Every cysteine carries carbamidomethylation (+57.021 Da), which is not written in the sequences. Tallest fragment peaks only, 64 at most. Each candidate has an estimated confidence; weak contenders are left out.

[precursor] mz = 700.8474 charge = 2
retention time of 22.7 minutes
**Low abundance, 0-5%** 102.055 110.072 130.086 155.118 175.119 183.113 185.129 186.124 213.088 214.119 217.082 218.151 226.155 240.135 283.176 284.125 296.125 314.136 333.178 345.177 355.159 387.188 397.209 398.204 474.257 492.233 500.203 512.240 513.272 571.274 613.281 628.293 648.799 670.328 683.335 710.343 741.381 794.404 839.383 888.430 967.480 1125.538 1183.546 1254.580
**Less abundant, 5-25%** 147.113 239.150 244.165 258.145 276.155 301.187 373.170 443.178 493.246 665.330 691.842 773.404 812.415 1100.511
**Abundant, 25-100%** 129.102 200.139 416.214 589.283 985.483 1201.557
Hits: {"AKTDPDALPSEEK": 0.99}
Calculated monoisotopic mass: 1399.6831 Da
Precursor error: -2.0 ppm
Share of listed intensity explained: 89%
Backbone bonds with an ion: 10 of 12
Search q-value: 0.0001
Precursor neutral mass: 1399.680 Da
Order not shown by the fragments: A7-L8, S10-E11
Fragment assignments:
- E immonium, 102.055
- y1-H2O, 129.102
- y1-NH3, 130.086
- y1, 147.113
- b2-NH3, 183.113
- int(AL), 185.129
- b2, 200.139
- int(DP), 213.088
- int(TD), 217.082
- y2-H2O, 258.145
- y2, 276.155
- b3-H2O, 283.176
- int(PDA), 284.125
- int(TDP-H2O), 296.125
- b3, 301.187
- int(TDP), 314.136
- int(KTD), 345.177
- y3-H2O, 387.188
- int(PDAL), 397.209
- b4-H2O, 398.204
- b4, 416.214
- int(PSEE), 443.178
- y4, 492.233
- y9++, 493.246
- b5, 513.272
- y5-H2O, 571.274
- y5, 589.283
- b6, 628.293
- y12++, 665.330
- parent-H2O++, 691.842
- y7, 773.404
- b8-H2O, 794.404
- b8, 812.415
- y8, 888.430
- y9-H2O, 967.480
- y9, 985.483
- y10, 1100.511
- b11, 1125.538
- y11-H2O, 1183.546
- y11, 1201.557
- b12, 1254.580

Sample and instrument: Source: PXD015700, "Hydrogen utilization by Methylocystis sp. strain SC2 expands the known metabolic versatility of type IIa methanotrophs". The sample comes from Methylocystis hydrogenophila. Sample details: strain: SC2; material: cells. Protease for the digest: trypsin. MS used: Q Exactive.